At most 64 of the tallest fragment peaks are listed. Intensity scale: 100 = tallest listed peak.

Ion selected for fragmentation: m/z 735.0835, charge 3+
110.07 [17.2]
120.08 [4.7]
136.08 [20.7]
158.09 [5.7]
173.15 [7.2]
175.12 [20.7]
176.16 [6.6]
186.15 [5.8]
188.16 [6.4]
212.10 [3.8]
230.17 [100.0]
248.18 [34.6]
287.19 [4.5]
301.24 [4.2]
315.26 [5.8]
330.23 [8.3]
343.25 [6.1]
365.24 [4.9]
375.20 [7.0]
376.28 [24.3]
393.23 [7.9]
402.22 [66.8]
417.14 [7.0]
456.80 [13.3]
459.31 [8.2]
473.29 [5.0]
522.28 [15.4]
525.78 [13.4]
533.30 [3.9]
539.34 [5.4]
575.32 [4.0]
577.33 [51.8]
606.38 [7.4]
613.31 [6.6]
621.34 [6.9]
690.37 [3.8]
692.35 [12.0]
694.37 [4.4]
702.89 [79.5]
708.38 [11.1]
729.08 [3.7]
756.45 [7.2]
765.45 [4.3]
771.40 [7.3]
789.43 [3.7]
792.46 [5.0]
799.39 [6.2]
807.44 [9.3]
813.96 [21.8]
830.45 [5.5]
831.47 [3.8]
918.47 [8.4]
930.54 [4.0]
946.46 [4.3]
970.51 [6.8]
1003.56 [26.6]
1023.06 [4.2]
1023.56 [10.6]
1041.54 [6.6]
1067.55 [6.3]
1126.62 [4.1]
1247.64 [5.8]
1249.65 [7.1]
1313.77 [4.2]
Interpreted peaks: 175.12 y(1); 577.33 y(5); 692.35 y(6); 393.23 b(1); 522.28 b(2); 621.34 b(3); 708.38 b(4); 807.44 b(5); 970.51 b(6); 1041.54 b(7); 756.45 b(9)^2+; 813.96 b(10)^2+; 158.09 y(1)-NH3; 690.37 b(4)-H2O; 789.43 b(5)-H2O; 365.24 a(1); 729.08 precursor-H2O^3+; 136.08 Imm-Y; 230.17 intact tag
Rank 1: [+229.1629]-YEVSVYALK[+229.1629]DTLTSR - confident, 99%
Modifications: a TMT 6/10/11-plex tag on the N-terminus and a TMT 6/10/11-plex tag on K9; Molecular formula: C94[13C]8H165N21[15N]2O30; Error: -0.7 ppm; Backbone bonds with an ion: 10 of 14; Source protein: Fibronectin (Fn1, P11276); Protein positions: 1878-1892; Species: Mus musculus; Neutral mass: 2202.229 Da; Stretches of unproven order: L8-K9, T11-S14

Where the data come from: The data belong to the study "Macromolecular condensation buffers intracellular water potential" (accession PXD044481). Species sampled: Mus musculus. Conditions of this sample: material: primary lung fibroblasts; tmt channels: control, hypoosmotic, hyperosmotic, low temperature, high temperature (duplicates) mixed in one run. Digested with trypsin. Precursors were fragmented using HCD; instrument: Q Exactive.